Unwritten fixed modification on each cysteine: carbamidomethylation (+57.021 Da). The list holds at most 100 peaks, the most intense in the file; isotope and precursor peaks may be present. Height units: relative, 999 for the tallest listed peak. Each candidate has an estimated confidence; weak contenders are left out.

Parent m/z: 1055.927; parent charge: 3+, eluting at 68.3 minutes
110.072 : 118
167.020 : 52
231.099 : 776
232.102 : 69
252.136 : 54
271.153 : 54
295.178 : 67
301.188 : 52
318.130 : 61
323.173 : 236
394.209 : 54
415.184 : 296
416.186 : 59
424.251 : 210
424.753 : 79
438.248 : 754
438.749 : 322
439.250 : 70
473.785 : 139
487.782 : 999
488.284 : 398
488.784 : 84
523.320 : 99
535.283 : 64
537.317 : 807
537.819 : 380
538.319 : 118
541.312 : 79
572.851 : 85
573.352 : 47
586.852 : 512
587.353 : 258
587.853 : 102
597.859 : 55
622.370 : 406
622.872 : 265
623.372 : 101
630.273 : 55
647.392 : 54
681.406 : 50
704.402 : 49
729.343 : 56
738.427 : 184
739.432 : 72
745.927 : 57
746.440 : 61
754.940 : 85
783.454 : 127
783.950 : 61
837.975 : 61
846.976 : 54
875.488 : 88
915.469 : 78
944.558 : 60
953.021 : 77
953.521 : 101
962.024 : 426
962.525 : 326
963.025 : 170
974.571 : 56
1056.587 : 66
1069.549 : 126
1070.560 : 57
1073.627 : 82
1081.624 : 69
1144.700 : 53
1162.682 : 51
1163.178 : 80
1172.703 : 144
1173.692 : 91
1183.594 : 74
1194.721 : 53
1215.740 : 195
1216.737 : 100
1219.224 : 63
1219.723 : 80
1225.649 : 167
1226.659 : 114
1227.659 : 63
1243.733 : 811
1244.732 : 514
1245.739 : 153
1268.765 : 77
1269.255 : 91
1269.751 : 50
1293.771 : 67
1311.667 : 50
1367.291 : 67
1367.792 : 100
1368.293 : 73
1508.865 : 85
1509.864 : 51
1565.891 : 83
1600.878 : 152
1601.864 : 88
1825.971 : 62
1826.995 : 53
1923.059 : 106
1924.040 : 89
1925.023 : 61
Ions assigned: 231.099 -> y2+ | 318.130 -> y3+ | 415.184 -> y4+ | 630.273 -> y7+ | 729.343 -> y8+ | 1600.878 -> y17+ | 1825.971 -> y20+ | 1923.059 -> y21+ | 962.024 -> y21++ | 271.153 -> b2+ | 681.406 -> b6+ | 738.427 -> b7+ | 875.488 -> b8+ | 438.248 -> b8++ | 974.571 -> b9+ | 487.782 -> b9++ | 1073.627 -> b10+ | 537.317 -> b10++ | 1172.703 -> b11+ | 586.852 -> b11++ | 1243.733 -> b12+ | 622.370 -> b12++ | 1565.891 -> b16+ | 783.454 -> b16++ | 1162.682 -> b24++ | 1219.224 -> b25++ | 1268.765 -> b26++ | 953.021 -> y21-H2O++ | 1367.291 -> b29-H2O++ | 1144.700 -> a11+ | 1215.740 -> a12+ | 252.136 -> internal PPG | 323.173 -> internal APPG | 110.072 -> immonium H | 232.102 -> y2+ iso1 | 416.186 -> y4+ iso1 | 438.749 -> b8++ iso1 | 439.250 -> b8++ iso2 | 488.284 -> b9++ iso1 | 488.784 -> b9++ iso2 | 537.819 -> b10++ iso1 | 538.319 -> b10++ iso2 | 587.353 -> b11++ iso1 | 587.853 -> b11++ iso2 | 622.872 -> b12++ iso1 | 623.372 -> b12++ iso2 | 739.432 -> b7+ iso1 | 783.950 -> b16++ iso1 | 953.521 -> y21-H2O++ iso1 | 962.525 -> y21++ iso1 | 963.025 -> y21++ iso2 | 1163.178 -> b24++ iso1 | 1216.737 -> a12+ iso1 | 1219.723 -> b25++ iso1 | 1244.732 -> b12+ iso1 | 1245.739 -> b12+ iso2 | 1367.792 -> b29-H2O++ iso1 | 1368.293 -> b29-H2O++ iso2
Assignment: NRPISLGHVVVAPPGAPGLVAALHIVGGTPSPD (very high)
Calculated mass: 3164.7459 Da
Source protein: ATPase family gene 2 protein homolog B (AFG2B, Q9BVQ7)
Protein's organism: Homo sapiens
Measured neutral mass: 3164.759 Da
Order not shown by the fragments: N1-R2, P3-L6, P14-A16, P17-H24, G27-T29, P32-D33

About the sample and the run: In terms of species, the sample is from Homo sapiens. The data were collected using HCD fragmentation.